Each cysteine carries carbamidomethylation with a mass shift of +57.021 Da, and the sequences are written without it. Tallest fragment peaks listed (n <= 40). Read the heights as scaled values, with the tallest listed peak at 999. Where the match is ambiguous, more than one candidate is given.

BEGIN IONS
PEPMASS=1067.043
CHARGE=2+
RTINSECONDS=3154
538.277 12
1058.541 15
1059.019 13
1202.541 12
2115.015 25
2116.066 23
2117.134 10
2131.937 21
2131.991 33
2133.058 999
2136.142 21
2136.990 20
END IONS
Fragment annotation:
1202.541	y9
2133.058	precursor
Peptide: KLGEINYIFCDDEYLLK, 60%
Precursor neutral mass: 2132.071 Da

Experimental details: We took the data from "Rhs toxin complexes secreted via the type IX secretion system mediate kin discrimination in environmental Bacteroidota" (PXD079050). Biological source: Chryseobacterium nematophagum. Sample details: material: culture supernatant (secreted proteins); time: overnight culture; extract: TCA precipitation. Cleaved with trypsin. Tandem mass spectra were obtained on timsTOF HT.